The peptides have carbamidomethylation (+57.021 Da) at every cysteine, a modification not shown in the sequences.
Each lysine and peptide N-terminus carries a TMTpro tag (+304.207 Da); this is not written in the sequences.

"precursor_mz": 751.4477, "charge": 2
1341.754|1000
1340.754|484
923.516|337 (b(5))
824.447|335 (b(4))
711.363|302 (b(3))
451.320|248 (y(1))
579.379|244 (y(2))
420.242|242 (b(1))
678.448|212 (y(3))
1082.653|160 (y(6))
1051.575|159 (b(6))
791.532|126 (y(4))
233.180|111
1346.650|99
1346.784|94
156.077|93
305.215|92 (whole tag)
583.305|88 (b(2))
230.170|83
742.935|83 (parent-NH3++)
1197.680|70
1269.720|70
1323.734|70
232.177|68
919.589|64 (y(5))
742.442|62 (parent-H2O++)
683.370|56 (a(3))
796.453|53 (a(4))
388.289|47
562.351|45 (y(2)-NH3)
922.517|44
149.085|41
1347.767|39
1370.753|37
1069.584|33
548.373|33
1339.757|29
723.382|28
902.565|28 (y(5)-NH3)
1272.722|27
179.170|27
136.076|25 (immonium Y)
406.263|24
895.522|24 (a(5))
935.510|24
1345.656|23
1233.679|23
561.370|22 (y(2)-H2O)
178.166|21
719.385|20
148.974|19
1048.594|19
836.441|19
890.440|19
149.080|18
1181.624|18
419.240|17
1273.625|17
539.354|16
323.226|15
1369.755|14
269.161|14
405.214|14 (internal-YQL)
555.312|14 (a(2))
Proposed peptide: DYQLVQK
Probability: 0.99
Calculated mass: 1500.8797 Da | Bonds covered: 6 of 6 | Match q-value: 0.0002 | Protein: Zinc finger ZZ-type and EF-hand domain-containing protein 1 (Zzef1, Q5SSH7) | Position in protein: 2263-2269 | Organism: Mus musculus | Precursor neutral mass: 1500.881 Da | Residues whose order the peaks leave open: none

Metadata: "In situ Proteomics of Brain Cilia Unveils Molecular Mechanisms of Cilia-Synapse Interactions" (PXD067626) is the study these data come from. The sample analysed here came from Mus musculus. Cleaved with trypsin. Fragmentation type: HCD.